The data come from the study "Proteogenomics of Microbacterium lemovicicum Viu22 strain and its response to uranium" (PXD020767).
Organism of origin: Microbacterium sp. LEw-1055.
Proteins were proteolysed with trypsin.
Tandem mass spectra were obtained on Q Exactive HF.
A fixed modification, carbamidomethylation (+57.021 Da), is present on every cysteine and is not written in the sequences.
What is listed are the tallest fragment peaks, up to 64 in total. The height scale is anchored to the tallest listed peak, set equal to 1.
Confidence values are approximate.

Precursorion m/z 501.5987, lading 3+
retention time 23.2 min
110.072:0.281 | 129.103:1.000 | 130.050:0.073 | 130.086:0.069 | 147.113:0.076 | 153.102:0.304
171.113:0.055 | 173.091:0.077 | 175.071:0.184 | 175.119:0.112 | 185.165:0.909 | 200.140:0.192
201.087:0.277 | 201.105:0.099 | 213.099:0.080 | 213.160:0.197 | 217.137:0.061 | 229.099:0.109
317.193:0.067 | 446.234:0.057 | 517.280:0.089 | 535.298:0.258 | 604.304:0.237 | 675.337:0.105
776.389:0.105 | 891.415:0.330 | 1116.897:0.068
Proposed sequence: IVAEAKDTASAEAAR
Confidence in the match: 99%
Chemical formula: C62H107N19O24
Precursor mass error: +0.4 ppm
Intensity explained: 50%
Bonds covered: 8 of 14
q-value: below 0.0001
Peak annotations: internal VA at 171.113, internal TA at 173.091, y1 at 175.119, a2 at 185.165, internal AK at 200.140, internal AE at 201.087, b2 at 213.160, y3 at 317.193, y4 at 446.234, y6 at 604.304, y7 at 675.337, y8 at 776.389, y9 at 891.415